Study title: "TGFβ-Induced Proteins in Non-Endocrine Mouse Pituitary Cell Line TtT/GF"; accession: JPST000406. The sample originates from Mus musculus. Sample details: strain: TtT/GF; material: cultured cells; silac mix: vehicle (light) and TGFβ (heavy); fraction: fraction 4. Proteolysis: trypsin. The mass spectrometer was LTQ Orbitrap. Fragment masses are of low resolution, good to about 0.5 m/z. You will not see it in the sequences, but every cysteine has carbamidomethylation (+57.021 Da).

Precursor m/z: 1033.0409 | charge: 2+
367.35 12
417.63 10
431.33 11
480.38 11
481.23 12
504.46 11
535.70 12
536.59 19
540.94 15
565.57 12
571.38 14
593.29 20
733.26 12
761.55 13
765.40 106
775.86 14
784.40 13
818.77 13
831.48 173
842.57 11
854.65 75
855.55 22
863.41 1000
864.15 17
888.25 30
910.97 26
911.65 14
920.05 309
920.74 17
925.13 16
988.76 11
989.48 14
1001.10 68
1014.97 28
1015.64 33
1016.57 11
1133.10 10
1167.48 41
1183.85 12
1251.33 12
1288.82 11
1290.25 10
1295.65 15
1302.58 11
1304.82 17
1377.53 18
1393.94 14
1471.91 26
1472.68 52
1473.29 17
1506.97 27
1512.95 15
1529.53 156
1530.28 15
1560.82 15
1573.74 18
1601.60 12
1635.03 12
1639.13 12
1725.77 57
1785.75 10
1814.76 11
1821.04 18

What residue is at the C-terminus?
Lysine, K.

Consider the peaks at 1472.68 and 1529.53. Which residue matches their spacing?
The spacing comes out at 56.85. That corresponds to glycine (G), residue mass 57.02.

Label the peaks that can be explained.
1472.68 y13; 1529.53 y14; 765.40 y14++; 1725.77 y16; 863.41 y16++; 920.05 y17++; 1506.97 b15; 854.65 y16-H2O++; 910.97 y17-H2O++

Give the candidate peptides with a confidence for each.
LILPVGPAGGNQM[Oxidation]LEQYDK[Label:13C(6)] (0.99)

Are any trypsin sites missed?
No site was missed.